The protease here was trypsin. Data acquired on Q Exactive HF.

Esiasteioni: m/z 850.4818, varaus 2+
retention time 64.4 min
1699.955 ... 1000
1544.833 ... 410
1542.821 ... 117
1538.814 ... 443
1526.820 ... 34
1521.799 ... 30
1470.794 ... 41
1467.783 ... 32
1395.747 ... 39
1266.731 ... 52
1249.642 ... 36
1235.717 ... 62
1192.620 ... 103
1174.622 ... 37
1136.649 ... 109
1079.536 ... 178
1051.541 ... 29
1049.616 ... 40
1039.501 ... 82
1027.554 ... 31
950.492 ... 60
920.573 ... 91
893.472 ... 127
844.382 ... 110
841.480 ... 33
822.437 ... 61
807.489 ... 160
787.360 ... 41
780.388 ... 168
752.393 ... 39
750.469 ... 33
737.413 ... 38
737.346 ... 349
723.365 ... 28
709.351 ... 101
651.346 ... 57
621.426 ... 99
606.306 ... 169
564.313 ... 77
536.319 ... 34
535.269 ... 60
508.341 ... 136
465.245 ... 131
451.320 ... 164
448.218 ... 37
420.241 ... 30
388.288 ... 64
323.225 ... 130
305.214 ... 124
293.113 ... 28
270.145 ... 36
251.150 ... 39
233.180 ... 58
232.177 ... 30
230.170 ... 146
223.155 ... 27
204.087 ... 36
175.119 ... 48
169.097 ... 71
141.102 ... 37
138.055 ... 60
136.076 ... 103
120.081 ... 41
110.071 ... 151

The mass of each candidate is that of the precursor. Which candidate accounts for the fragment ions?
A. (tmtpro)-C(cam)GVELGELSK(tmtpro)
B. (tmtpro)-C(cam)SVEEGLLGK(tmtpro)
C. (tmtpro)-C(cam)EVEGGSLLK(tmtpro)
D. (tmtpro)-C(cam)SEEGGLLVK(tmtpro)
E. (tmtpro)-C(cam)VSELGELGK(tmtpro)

Final answer: E, (tmtpro)-C(cam)VSELGELGK(tmtpro). How many b and y ions match? 4 for A, 12 for B, 4 for C, 4 for D and 18 for E.

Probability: 99%
Fragment assignments:
parent	1699.955
b7	1079.536
b4	780.388
y1	451.320
y5	807.489
y2	508.341
b1	465.245
b5	893.472
whole tag	305.214
y8	1136.649
b8	1192.620
y3	621.426
y6	920.573
b2	564.313
y9	1235.717
b6	950.492
b3	651.346
y7	1049.616
a4	752.393
b9	1249.642
a2	536.319
parent-H2O++	841.480
y4	750.469
a7	1051.541